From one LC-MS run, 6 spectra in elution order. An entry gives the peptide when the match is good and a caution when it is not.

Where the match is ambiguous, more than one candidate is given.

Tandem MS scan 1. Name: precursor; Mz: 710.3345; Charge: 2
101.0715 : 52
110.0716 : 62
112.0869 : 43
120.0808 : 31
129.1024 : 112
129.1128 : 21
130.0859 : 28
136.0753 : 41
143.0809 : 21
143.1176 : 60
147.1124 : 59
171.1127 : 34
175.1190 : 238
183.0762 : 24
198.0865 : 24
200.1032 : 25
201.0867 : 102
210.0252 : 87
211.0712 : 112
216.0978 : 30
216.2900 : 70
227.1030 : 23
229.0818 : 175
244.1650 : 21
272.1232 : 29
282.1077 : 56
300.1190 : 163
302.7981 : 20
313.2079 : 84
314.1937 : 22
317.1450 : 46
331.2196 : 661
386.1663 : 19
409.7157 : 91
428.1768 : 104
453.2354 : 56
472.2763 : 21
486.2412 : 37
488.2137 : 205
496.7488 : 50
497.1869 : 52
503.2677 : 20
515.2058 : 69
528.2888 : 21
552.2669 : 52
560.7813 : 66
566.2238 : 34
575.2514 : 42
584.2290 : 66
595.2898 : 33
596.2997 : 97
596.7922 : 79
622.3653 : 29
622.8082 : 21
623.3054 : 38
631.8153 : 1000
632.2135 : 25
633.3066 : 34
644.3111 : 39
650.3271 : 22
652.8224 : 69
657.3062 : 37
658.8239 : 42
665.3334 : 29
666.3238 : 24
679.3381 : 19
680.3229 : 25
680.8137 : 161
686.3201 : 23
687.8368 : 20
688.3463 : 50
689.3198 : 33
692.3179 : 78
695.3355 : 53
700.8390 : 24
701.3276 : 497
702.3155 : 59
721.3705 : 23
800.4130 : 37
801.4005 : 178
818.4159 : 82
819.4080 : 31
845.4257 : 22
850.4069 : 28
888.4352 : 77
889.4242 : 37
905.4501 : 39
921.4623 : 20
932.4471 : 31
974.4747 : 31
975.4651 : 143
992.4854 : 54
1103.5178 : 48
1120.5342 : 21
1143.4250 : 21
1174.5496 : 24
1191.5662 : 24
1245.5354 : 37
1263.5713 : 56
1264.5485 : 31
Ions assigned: 631.82 (y12++), 331.22 (y2), 701.33 (prec-H2O++), 175.12 (y1), 488.21 (internal-PAFGD), 801.40 (y7-NH3), 229.08 (b2), 300.12 (b3), 975.47 (y9-NH3), 211.07 (b2-H2O), 428.18 (b4), 201.09 (a2), 596.30 (y11++), 409.72 (y7++), 313.21 (y2-H2O), 818.42 (y7), 888.44 (y8-NH3), 515.21 (b5), 584.23 (b6-H2O), 560.78 (y10++), 453.24 (y8++), 282.11 (b3-H2O), 992.49 (y9), 101.07 (Q immonium), 552.27 (y10-NH3++), 496.75 (y9++), 1103.52 (y10-NH3), 112.09 (R-NH3 immonium), 644.31 (internal-PAFGDR), 905.45 (y8), 623.31 (y12-NH3++), 486.24 (y4-NH3), 1245.54 (b12), 800.41 (y7-H2O), 633.31 (y5-NH3), 974.47 (y9-H2O), 120.08 (F immonium), 216.10 (internal-QS), 272.12 (a3), 200.10 (internal-AQ), 1191.57 (y11), 1174.55 (y11-NH3), 198.09 (internal-QS-H2O), 721.37 (y6), 314.19 (y2-NH3), 650.33 (y5), 1120.53 (y10), 622.81 (y12-H2O++), 129.11 (R immonium), 143.08 (internal-AA), 503.27 (y4)
Candidate sequences:
- [+42.0106]-DAAQSSPAFGDRR: moderate

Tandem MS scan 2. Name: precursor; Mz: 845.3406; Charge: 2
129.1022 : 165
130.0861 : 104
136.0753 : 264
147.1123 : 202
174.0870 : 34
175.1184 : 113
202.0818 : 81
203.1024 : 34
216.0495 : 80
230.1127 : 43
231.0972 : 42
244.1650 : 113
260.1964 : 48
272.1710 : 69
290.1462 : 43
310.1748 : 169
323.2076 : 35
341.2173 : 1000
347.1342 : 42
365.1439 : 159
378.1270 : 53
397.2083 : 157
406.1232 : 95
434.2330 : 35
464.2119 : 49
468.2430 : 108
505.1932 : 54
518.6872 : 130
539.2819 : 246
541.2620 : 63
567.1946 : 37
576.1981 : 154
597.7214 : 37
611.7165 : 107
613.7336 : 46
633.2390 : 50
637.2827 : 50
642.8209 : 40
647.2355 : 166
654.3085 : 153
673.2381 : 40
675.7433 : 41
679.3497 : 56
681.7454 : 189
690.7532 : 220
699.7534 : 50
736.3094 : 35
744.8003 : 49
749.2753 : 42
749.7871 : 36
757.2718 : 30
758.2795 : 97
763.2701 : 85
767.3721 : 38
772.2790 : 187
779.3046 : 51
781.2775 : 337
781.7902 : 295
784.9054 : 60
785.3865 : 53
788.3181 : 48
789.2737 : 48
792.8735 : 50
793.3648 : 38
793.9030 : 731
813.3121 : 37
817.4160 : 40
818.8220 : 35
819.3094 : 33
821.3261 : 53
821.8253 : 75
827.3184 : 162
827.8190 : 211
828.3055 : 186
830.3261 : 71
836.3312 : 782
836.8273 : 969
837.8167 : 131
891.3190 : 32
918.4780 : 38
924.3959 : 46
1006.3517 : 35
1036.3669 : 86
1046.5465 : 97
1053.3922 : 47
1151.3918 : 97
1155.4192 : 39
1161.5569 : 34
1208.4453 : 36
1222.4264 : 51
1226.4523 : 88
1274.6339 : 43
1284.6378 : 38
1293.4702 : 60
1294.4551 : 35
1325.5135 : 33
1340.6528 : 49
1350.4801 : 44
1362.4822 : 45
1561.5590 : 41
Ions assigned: 836.83 (prec-NH3++), 836.33 (prec-H2O++), 136.08 (Y immonium), 539.28 (y5), 147.11 (y1), 310.17 (y2), 129.10 (y1-H2O), 365.14 (b3), 397.21 (y3), 654.31 (y6), 468.24 (y4), 130.09 (y1-NH3), 1151.39 (b10), 1226.45 (y11), 1036.37 (b9), 202.08 (b2), 1293.47 (b12), 779.30 (y14-H2O++), 1222.43 (b11), 637.28 (y6-NH3), 464.21 (b4), 744.80 (y13++), 789.27 (y7-H2O), 788.32 (y14++), 613.73 (y11++), 1362.48 (b13-H2O), 230.11 (internal-AAS), 347.13 (b3-H2O), 1155.42 (y10), 1208.45 (y11-H2O), 174.09 (a2), 1325.51 (y12)
Candidate sequences:
- NSYVAGQYDDAASYK plus a calcium ion in place of two protons (+37.947 Da), site not determined: strong

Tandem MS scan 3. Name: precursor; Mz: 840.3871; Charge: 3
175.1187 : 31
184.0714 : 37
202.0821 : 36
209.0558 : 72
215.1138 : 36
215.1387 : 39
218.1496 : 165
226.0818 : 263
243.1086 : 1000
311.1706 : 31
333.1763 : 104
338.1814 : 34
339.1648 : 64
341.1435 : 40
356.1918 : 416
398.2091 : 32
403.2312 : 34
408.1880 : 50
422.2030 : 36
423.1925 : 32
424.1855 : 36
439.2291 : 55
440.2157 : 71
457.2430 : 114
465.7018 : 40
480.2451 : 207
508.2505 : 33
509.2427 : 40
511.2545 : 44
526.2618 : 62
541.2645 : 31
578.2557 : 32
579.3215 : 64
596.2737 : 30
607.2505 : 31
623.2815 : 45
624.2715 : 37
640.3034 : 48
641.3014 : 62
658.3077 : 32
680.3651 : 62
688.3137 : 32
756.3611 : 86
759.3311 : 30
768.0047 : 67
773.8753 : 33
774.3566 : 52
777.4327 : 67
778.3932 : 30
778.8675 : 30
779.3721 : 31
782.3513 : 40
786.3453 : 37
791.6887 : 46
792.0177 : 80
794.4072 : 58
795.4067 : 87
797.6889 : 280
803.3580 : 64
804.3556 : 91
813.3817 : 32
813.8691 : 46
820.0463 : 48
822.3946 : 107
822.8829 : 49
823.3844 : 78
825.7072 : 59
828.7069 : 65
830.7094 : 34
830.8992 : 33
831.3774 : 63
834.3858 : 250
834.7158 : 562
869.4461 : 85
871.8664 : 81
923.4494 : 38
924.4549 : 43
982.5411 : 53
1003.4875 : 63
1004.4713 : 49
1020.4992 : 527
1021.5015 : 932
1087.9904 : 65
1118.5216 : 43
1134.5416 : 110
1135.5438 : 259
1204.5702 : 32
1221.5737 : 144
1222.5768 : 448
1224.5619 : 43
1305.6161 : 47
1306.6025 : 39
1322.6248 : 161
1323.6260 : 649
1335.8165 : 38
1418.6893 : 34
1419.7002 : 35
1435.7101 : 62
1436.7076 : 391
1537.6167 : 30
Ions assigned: none
Candidate sequences: not identified

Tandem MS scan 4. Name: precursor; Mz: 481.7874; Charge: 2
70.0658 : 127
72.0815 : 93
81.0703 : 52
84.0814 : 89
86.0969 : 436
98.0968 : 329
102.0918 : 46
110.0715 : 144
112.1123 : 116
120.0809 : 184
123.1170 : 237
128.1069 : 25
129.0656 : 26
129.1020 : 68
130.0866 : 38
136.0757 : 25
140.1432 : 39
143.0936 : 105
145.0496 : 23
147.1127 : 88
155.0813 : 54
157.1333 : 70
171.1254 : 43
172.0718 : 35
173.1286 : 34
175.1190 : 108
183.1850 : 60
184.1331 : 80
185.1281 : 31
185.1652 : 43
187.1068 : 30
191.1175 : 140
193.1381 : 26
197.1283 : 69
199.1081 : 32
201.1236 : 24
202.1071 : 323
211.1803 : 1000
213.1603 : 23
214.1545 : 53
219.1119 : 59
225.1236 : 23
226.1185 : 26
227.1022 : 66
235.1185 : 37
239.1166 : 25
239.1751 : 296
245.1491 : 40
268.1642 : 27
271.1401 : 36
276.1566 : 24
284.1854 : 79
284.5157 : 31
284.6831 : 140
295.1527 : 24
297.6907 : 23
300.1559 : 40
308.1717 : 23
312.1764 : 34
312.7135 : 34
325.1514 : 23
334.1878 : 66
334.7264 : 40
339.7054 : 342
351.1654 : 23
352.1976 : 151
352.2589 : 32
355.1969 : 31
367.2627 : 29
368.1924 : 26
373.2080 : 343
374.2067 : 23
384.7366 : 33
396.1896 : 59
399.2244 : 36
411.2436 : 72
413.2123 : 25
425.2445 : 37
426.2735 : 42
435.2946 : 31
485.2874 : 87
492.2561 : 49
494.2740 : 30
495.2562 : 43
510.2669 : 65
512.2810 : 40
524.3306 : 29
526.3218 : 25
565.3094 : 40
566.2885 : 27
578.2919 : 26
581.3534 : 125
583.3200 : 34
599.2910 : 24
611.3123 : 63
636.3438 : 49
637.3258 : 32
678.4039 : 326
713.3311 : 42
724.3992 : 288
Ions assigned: 211.18 (a2), 86.10 (L/I immonium), 373.21 (y3), 239.18 (b2), 724.40 (y6), 352.20 (internal-LTH), 110.07 (H immonium), 70.07 (P immonium), 112.11 (a1), 72.08 (V immonium), 84.08 (K-NH3 immonium), 147.11 (y1), 129.10 (y1-H2O), 334.19 (internal-LTH-H2O), 510.27 (y4), 611.31 (y5), 492.26 (y4-H2O), 130.09 (y1-NH3), 352.26 (b3), 355.20 (y3-H2O), 435.29 (b4-H2O), 276.16 (y2)
Candidate sequences:
- [+26.0157]-LVLTHPEK: moderate

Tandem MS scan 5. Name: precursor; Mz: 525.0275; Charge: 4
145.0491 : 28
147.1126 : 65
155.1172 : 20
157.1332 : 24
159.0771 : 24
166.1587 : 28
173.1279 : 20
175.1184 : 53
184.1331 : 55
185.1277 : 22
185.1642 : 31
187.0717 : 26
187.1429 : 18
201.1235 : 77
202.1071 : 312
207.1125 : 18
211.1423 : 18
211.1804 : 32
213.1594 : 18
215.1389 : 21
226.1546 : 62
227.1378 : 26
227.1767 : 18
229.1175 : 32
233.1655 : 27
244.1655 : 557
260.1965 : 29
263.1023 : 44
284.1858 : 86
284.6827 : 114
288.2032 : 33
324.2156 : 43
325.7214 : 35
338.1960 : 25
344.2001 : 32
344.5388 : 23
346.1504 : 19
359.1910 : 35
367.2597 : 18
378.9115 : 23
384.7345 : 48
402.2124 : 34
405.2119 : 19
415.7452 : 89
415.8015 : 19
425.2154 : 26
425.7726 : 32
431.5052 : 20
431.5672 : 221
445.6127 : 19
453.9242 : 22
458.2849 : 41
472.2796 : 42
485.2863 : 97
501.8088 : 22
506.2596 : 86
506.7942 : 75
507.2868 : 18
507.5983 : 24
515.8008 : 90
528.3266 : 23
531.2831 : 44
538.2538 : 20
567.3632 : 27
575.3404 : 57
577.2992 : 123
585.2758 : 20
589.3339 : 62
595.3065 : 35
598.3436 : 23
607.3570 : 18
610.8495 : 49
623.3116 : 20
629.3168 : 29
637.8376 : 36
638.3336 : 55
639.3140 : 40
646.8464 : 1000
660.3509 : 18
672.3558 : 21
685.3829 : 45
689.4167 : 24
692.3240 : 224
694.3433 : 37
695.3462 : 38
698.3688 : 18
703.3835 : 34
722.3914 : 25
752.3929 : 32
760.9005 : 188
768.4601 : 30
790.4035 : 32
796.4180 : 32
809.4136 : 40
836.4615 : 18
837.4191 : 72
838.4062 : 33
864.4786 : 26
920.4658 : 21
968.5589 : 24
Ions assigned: 646.85 (b10++), 244.17 (y2), 692.32 (y6), 431.57 (b10+++), 760.90 (b12++), 577.30 (y5), 515.80 (b8++), 415.75 (b6++), 506.26 (y4), 201.12 (internal-LS), 506.79 (b8-H2O++), 147.11 (y1), 589.33 (b9++), 226.15 (y2-H2O), 638.33 (b10-NH3++), 263.10 (internal-FD), 531.28 (b13+++), 472.28 (b7++), 637.84 (b10-H2O++), 359.19 (y3), 703.38 (b11++), 344.20 (b8+++), 229.12 (internal-DI), 752.39 (b12-NH3++), 796.42 (b13++), 187.07 (internal-DA), 227.14 (y2-NH3), 507.60 (b12+++), 159.08 (internal-DA-CO), 173.13 (internal-LS-CO), 211.14 (internal-PI), 507.29 (b8-NH3++)
Candidate sequences:
- [+42.0106]-RQRPIHLSFDIDAFDPK: weak

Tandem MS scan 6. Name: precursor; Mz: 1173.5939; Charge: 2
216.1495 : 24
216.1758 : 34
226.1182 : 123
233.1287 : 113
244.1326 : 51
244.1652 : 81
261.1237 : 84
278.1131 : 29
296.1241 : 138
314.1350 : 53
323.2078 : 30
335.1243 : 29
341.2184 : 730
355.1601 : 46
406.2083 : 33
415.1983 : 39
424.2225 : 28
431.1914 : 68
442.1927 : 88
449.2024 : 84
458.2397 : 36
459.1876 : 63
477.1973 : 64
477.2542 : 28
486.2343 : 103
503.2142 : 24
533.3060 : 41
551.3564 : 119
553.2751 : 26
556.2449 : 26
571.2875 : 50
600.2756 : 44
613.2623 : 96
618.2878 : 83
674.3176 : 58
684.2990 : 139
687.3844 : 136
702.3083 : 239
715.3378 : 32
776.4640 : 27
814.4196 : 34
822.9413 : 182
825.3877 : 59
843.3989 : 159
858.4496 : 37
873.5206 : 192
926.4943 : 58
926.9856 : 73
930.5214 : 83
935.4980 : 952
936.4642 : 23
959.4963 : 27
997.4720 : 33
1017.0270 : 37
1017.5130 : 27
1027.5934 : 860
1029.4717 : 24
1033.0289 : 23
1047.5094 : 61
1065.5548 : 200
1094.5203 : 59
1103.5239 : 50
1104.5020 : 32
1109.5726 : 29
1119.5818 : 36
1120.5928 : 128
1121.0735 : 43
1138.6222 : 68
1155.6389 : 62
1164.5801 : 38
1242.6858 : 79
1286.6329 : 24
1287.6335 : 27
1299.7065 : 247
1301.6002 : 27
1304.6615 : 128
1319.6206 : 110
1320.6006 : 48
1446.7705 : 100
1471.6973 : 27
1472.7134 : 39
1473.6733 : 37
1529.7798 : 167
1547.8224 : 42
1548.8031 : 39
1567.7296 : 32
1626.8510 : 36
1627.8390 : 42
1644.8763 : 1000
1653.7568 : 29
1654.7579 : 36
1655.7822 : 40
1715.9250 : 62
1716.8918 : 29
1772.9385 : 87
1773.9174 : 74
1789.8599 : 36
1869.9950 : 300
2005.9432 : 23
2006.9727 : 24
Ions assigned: 1644.88 (y16), 935.50 (y19++), 1027.59 (y10), 341.22 (y3), 1870.00 (y19), 1299.71 (y13), 702.31 (b7), 1065.55 (y21++), 873.52 (y8), 822.94 (y16++), 684.30 (b7-H2O), 296.12 (b3-H2O), 226.12 (internal-QP), 551.36 (y5), 233.13 (internal-PY-CO), 486.23 (internal-PYPGA), 1446.77 (y14), 613.26 (b6-H2O), 1772.94 (y18), 449.20 (a4), 261.12 (internal-PY), 618.29 (internal-PTFGSQ), 244.17 (y2), 1242.69 (y12), 926.99 (y19-NH3++), 1138.62 (y11-NH3), 477.20 (b4), 459.19 (b4-H2O), 1715.93 (y17), 674.32 (a7), 926.49 (y19-H2O++), 314.14 (b3), 571.29 (internal-PGAPTF), 1627.84 (y16-NH3), 1547.82 (y15), 533.31 (internal-PPQPL), 415.20 (internal-PYPG), 1164.58 (prec-H2O++), 1473.67 (b15), 1017.03 (y20++), 858.45 (y17++), 1626.85 (y16-H2O), 814.42 (y16-NH3++), 1104.50 (b11), 323.21 (y3-H2O), 424.22 (internal-PGAPT), 776.46 (y7), 556.24 (b5-H2O), 1029.47 (b10-H2O)
Candidate sequences:
- ESPYPGAPTFGSQPGPPQPLPPK: very strong

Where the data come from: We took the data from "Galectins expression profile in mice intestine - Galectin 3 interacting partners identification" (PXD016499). Source organism: Mus musculus. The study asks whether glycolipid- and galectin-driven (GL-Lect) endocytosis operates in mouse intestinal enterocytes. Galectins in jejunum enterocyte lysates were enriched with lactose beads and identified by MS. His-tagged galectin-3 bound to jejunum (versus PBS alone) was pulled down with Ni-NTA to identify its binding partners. Sample details: strain: C57BL/6; material: jejunum enterocytes. Protease for the digest: trypsin. Ion dissociation was performed by HCD.